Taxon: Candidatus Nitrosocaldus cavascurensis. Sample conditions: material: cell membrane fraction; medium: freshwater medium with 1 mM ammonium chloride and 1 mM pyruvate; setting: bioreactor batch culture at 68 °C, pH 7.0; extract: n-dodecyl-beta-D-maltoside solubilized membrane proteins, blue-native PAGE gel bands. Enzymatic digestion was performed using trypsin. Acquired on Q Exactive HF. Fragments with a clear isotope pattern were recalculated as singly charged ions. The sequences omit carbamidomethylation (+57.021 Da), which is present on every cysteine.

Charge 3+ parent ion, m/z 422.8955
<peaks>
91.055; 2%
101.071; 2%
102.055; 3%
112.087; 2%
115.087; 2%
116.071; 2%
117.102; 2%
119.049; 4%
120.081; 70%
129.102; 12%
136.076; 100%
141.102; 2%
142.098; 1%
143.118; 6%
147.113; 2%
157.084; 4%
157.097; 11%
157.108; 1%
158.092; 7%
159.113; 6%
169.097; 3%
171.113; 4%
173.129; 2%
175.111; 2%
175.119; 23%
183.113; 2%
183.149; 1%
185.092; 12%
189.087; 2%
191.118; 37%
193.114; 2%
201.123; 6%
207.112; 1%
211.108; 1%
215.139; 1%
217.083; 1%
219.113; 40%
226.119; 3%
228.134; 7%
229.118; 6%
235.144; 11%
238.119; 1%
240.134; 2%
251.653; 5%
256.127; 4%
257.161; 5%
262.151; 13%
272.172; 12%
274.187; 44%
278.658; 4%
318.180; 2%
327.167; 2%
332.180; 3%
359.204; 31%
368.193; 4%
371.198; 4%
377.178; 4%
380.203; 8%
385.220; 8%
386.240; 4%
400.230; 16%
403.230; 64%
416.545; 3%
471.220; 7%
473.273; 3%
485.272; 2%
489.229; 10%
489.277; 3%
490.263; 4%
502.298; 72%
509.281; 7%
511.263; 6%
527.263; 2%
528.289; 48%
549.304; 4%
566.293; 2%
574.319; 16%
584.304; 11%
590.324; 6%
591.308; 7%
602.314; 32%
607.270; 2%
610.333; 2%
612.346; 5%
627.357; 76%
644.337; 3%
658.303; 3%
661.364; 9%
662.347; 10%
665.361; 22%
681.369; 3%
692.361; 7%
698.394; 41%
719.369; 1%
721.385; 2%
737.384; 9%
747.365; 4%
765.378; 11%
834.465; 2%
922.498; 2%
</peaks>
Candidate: TDKGSLYVEVR, probability 99%
Mods: none
Explained intensity: 44%
Organism: Candidatus Nitrosocaldus
Neutral mass: 1265.665 Da
Peak annotations:
175.119 y1
274.187 y2
403.230 y3
502.298 y4
251.653 y4^2
665.361 y5
922.498 y8
217.083 b2
489.229 b5
602.314 b6
765.378 b7
157.108 y1-18
158.092 y1-17
257.161 y2-17
385.220 y3-18
193.114 y3-18^2
485.272 y4-17
327.167 b3-18
471.220 b5-18
584.304 b6-18
747.365 b7-18
189.087 a2
574.319 a6
737.384 a7
173.129 int SL-28
183.113 int SL-18
201.123 int SL
211.108 int VE-18
229.118 int VE
386.240 int KGSL
102.055 immonium E
112.087 immonium R-17
136.076 immonium Y